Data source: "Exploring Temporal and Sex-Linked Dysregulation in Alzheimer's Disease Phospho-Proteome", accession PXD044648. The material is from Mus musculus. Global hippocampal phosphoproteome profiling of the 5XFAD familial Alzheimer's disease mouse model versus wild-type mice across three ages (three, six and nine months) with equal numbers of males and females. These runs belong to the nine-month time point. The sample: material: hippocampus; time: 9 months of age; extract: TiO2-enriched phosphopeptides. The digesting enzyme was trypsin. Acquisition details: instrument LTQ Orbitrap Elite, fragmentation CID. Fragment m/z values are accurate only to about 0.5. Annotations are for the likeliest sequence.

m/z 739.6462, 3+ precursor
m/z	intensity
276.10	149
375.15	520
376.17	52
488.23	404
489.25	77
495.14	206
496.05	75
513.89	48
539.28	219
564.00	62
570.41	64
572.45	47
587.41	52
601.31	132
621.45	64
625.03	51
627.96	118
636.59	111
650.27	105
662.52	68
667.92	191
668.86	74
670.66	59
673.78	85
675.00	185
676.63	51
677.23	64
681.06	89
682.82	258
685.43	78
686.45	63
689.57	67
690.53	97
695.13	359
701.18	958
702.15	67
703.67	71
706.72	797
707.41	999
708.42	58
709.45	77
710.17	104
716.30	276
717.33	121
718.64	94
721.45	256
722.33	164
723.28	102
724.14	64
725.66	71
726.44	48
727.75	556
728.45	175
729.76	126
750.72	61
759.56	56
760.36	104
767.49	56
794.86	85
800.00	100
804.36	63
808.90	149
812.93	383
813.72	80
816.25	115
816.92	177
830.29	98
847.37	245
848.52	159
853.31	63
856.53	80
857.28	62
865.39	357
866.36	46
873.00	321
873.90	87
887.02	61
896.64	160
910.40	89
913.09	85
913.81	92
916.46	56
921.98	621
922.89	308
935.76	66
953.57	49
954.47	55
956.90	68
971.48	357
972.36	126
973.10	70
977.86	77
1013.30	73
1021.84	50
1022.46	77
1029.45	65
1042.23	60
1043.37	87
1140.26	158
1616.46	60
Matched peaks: 276.10: y2 +TR, 375.15: y3 +V, 488.23: y4 +L, 601.31: y5 +L, 716.30: y6 +D, 847.37: y7 +M, 539.28: y9 2+ +TE, 681.06: y12 2+ +PGE, 812.93: y14 2+ +PS[+79.9663], 896.64: y15 2+ +S[+79.9663], 953.57: y16 2+ +N, 857.28: b7, 1140.26: b10 +PGE, 1616.46: b14, 808.90: b14 2+, 865.39: b15 2+ +L, 921.98: b16 2+ +L, 971.48: b17 2+ +V, 1021.84: b18 2+ +T, 830.29: y7-NH3, 495.14: b5-H3PO4, 1042.23: b10-H3PO4, 636.59: b12-H3PO4 2+, 676.63: b12-H2O 2+, 816.25: b15-H3PO4 2+, 873.00: b16-H3PO4 2+, 973.10: b18-H3PO4 2+, 707.41: precursor-H3PO4 3+, 376.17: y3 13C, 489.25: y4 13C, 496.05: b5-H3PO4 13C, 717.33: y6 13C, 848.52: y7 13C
Candidates, best first:
#1 [-17.0265]-QSLNS[+79.9663]PS[+79.9663]PGETEMDLLVTR (confidence 0.80)
#2 [-17.0265]-QS[+79.9663]LNSPS[+79.9663]PGETEMDLLVTR (confidence 0.15)
The fragments leave the site open.